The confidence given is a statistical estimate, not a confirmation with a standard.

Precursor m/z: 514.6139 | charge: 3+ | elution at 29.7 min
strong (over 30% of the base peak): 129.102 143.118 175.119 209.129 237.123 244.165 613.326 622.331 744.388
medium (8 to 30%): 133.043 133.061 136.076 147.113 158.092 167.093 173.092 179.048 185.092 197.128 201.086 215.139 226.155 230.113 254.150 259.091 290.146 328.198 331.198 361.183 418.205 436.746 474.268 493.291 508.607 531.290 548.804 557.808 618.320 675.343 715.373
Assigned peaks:
* 129.102 = y1-H2O
* 147.113 = y1
* 158.092 = a1
* 226.155 = y2-H2O
* 244.165 = y2
* 331.198 = y3
* 436.746 = y8++
* 493.291 = y9++
* 508.607 = p-H2O+++
* 548.804 = y10-H2O++
* 557.808 = y10++
* 613.326 = y11-H2O++
* 622.331 = y11++
* 744.388 = y7
First choice: [Carbamidomethyl]-QIEELKGQEVSPK (confidence 0.70)

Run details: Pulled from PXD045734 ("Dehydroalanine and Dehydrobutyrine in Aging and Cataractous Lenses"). Sample origin: Homo sapiens. Proteins were cut into peptides with trypsin. Spectra from Q Exactive, fragmentation method HCD.